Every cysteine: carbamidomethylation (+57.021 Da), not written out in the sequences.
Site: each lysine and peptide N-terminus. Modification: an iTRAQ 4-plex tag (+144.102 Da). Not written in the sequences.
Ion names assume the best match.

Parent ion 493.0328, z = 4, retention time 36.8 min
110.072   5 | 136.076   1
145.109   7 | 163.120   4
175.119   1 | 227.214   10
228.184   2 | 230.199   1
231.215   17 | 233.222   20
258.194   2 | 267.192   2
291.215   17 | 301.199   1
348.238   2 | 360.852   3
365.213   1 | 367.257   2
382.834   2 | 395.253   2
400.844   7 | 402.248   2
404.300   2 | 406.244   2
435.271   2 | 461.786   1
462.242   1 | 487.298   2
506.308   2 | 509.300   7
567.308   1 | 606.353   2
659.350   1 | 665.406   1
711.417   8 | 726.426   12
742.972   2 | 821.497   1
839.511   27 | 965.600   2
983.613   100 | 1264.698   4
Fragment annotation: 291.215 -> y1+, 406.244 -> y2+, 1264.698 -> y8+, 258.194 -> b1+, 395.253 -> b2+, 509.300 -> b3+, 606.353 -> b4+, 230.199 -> a1+, 367.257 -> a2+, 110.072 -> immonium H, 145.109 -> intact tag
Sequence: LHNPVKEQELSDK
How sure: 0.90
Modifications: only the fixed ones; Chemical formula: C78[13C]9H145N22[15N]3O26; Monoisotopic mass: 1968.1006 Da; Intensity explained: 17%

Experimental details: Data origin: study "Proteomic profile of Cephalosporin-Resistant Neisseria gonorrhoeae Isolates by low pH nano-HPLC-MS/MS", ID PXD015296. Derived from Neisseria gonorrhoeae. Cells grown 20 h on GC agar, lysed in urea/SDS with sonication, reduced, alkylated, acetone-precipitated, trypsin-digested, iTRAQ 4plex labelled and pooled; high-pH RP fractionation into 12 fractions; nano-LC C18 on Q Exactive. Experimental condition: material: cells; medium: GC agar; time: 20 h growth; extract: whole-cell lysate, tryptic peptides; itraq channels: reference strain ATCC 49226 (114) and three cephalosporin-resistant clinical isolates (115, 116, 117). Protease used: trypsin. Instrument for these spectra: Q Exactive.